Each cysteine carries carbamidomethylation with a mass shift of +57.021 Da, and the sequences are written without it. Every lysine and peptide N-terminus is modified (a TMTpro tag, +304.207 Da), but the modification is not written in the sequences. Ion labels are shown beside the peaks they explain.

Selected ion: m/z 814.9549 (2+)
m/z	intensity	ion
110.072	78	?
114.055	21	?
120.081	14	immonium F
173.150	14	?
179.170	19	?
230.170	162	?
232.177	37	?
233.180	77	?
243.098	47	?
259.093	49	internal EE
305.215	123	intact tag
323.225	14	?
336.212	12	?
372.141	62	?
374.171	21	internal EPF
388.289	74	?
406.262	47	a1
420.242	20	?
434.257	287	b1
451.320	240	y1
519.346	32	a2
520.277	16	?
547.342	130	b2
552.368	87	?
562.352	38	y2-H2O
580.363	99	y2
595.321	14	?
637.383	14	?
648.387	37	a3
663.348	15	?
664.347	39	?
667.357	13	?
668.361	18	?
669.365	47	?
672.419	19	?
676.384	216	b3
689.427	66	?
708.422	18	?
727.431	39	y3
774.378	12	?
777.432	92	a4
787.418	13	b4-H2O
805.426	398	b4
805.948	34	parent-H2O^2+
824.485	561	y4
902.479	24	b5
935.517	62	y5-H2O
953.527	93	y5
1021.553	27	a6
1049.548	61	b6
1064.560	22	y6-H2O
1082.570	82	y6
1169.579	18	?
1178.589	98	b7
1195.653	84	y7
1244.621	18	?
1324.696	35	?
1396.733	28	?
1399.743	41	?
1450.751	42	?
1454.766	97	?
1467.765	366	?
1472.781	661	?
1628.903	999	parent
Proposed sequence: EIEEPFEK, probability 99%
PTMs: only the fixed ones
Molecular formula: C62[13C]14H119N11[15N]4O23
Bond coverage: 7 of 7
Taxon: Python bivittatus
Neutral mass: 1627.895 Da

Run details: Biological source: Python bivittatus. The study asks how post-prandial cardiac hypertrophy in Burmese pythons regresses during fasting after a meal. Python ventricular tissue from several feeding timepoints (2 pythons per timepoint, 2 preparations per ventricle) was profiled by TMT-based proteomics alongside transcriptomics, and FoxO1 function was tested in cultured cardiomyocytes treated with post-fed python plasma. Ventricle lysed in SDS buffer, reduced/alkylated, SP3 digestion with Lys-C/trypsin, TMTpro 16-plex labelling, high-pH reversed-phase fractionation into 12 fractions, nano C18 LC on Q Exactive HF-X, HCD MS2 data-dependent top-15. enzyme=trypsin. The experiment used Q Exactive HF-X as its mass spectrometer. Peaks come from MaxQuant's processed lists, in which most multiply charged fragments are given as 1+.